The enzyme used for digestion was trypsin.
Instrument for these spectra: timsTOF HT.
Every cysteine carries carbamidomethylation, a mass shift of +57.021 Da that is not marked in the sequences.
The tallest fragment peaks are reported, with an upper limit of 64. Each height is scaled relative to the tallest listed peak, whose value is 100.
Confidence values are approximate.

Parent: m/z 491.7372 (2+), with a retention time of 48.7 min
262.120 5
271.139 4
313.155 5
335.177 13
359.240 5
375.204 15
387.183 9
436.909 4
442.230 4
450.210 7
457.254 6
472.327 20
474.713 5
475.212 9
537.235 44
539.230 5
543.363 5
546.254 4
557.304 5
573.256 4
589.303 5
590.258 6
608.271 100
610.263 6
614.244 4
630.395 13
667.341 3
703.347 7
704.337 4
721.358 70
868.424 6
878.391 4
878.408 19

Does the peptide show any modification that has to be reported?
Modifications to report: none.

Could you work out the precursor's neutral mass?
981.460 Da [(m/z − 1.00728) × 2].

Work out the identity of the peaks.
| m/z | ion |
|---|---|
| 335.177 | y3 |
| 450.210 | y4 |
| 537.235 | y5 |
| 608.271 | y6 |
| 721.358 | y7 |
| 868.424 | y8 |
| 262.120 | b2 |
| 375.204 | b3 |
| 590.258 | y6-H2O |
| 703.347 | y7-H2O |
| 704.337 | y7-NH3 |

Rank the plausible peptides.
#1 NFLASDMGK - 99%

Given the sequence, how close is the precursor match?
Calculated m/z 491.7368 implies an error of +0.9 ppm.

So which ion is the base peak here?
The peak at m/z 608.271 is assigned to y6, which represents the last 6 residues (ASDMGK), charge 1+.

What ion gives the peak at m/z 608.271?
The peak at m/z 608.271 is assigned to y6, which represents the last 6 residues (ASDMGK), charge 1+.